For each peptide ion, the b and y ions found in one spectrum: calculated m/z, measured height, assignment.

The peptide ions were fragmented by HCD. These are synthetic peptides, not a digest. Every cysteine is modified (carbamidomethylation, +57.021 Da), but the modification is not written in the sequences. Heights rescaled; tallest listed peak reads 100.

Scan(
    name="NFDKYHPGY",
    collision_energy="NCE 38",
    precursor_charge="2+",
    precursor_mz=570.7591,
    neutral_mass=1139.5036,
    ms2=[(182.081,8,"y1"),(239.103,14,"y2"),(262.119,14,"b2"),(336.155,100,"y3"),(377.146,7,"b3"),(382.690,2,"y6^2"),(440.203,4,"y7^2"),(473.214,12,"y4"),(505.241,3,"b4"),(513.738,3,"y8^2"),(636.278,6,"y5"),(668.304,11,"b5"),(764.373,8,"y6"),(805.363,6,"b6"),(879.400,14,"y7"),(1026.468,2,"y8")]
)

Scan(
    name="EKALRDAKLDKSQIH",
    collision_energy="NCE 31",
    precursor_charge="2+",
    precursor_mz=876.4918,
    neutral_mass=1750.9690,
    ms2=[(156.077,33,"y1"),(269.161,14,"y2"),(484.251,10,"y4"),(612.346,19,"y5"),(713.394,10,"b6"),(742.415,19,"b13^2"),(798.957,100,"b14^2"),(811.970,10,"y14^2"),(1140.637,14,"b10"),(1268.732,5,"b11"),(1483.823,5,"b13"),(1596.907,5,"b14")]
)

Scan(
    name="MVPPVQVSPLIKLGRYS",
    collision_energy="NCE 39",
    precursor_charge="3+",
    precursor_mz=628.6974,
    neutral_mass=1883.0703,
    ms2=[(106.050,6,"y1"),(231.116,12,"b2"),(269.113,5,"y2"),(362.211,18,"y6^2"),(418.753,5,"y7^2"),(425.222,2,"b4"),(482.236,53,"y4"),(523.821,16,"y9^2"),(567.338,13,"y10^2"),(595.320,100,"y5"),(616.872,5,"y11^2"),(680.901,12,"y12^2"),(723.415,74,"y6"),(730.435,7,"y13^2"),(778.962,9,"y14^2"),(827.488,25,"y15^2"),(836.499,27,"y7"),(949.583,5,"y8"),(1046.636,28,"y9"),(1133.668,26,"y10"),(1232.736,12,"y11"),(1360.795,7,"y12"),(1459.870,2,"b14"),(1556.916,2,"y14")]
)

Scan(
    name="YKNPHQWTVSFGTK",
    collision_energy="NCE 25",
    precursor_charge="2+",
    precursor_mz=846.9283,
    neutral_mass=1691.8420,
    ms2=[(248.160,5,"y2"),(292.166,39,"b2"),(305.182,11,"y3"),(406.208,55,"b3"),(452.250,14,"y4"),(539.282,20,"y5"),(595.801,65,"y10^2"),(638.351,5,"y6"),(640.320,9,"b5"),(644.328,38,"y11^2"),(701.349,64,"y12^2"),(723.352,4,"b12^2"),(739.398,12,"y7"),(765.397,14,"y13^2"),(768.379,14,"b6"),(773.875,8,"b13^2"),(925.478,30,"y8"),(954.458,12,"b7"),(1053.536,25,"y9"),(1055.506,6,"b8"),(1154.574,12,"b9"),(1190.595,17,"y10"),(1241.606,6,"b10"),(1287.648,100,"y11"),(1388.675,10,"b11"),(1401.691,19,"y12")]
)

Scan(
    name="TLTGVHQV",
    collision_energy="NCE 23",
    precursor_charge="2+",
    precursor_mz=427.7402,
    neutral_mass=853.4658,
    ms2=[(118.086,2,"y1"),(215.139,33,"b2"),(246.145,1,"y2"),(316.187,4,"b3"),(320.674,5,"y6^2"),(369.201,2,"b7^2"),(377.216,2,"y7^2"),(383.204,7,"y3"),(482.272,2,"y4"),(539.294,14,"y5"),(640.341,100,"y6"),(737.394,2,"b7"),(753.425,3,"y7")]
)

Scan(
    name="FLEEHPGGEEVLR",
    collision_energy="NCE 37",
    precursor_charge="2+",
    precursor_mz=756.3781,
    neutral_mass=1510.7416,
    ms2=[(175.119,13,"y1"),(261.160,14,"b2"),(288.203,2,"y2"),(387.271,5,"y3"),(390.202,6,"b3"),(428.730,7,"y8^2"),(497.259,3,"y9^2"),(516.314,6,"y4"),(519.245,2,"b4"),(656.304,5,"b5"),(702.378,4,"y6"),(759.400,13,"y7"),(856.452,100,"y8"),(993.511,10,"y9"),(1122.554,4,"y10"),(1125.485,1,"b10"),(1251.596,5,"y11")]
)

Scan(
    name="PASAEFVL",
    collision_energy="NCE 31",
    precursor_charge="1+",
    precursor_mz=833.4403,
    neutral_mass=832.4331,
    ms2=[(169.097,17,"b2"),(256.129,47,"b3"),(327.166,31,"b4"),(456.209,98,"b5"),(603.277,100,"b6"),(702.346,24,"b7")]
)

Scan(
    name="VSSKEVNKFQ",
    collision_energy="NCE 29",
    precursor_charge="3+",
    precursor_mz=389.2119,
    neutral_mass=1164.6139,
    ms2=[(147.076,100,"y1"),(187.108,25,"b2"),(294.145,16,"y2"),(422.240,29,"y3"),(446.748,90,"y7^2"),(490.264,41,"y8^2"),(531.277,40,"b5"),(533.780,94,"y9^2"),(536.283,17,"y4"),(635.351,36,"y5"),(764.394,39,"y6"),(892.489,15,"y7")]
)

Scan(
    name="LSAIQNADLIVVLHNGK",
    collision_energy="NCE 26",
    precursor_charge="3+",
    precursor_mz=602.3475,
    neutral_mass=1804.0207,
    ms2=[(147.113,6,"y1"),(201.123,50,"b2"),(204.134,4,"y2"),(272.160,32,"b3"),(318.177,6,"y3"),(334.198,4,"y6^2"),(383.732,12,"y7^2"),(385.245,14,"b4"),(440.274,4,"y8^2"),(455.236,22,"y4"),(554.330,4,"y10^2"),(568.320,30,"y5"),(589.848,4,"y11^2"),(646.870,46,"y12^2"),(667.389,38,"y6"),(710.899,100,"y13^2"),(766.457,50,"y7"),(767.441,66,"y14^2"),(802.960,94,"y15^2"),(813.410,12,"b8"),(846.476,96,"y16^2"),(879.541,6,"y8"),(926.494,18,"b9"),(992.625,6,"y9"),(1039.578,10,"b10"),(1107.652,6,"y10"),(1292.732,10,"y12")]
)

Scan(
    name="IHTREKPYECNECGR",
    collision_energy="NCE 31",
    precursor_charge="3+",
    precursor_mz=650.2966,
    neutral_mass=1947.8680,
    ms2=[(175.119,13,"y1"),(232.140,9,"y2"),(251.150,68,"b2"),(383.222,15,"b6^2"),(392.171,21,"y3"),(431.748,11,"b7^2"),(513.280,26,"b8^2"),(521.214,10,"y4"),(577.801,19,"b9^2"),(592.727,55,"y9^2"),(635.257,34,"y5"),(657.817,11,"b10^2"),(714.838,9,"b11^2"),(765.437,58,"b6"),(779.359,14,"b12^2"),(795.287,74,"y6"),(799.346,18,"y12^2"),(849.870,100,"y13^2"),(918.399,26,"y14^2"),(924.330,51,"y7"),(1087.393,18,"y8"),(1184.446,21,"y9")]
)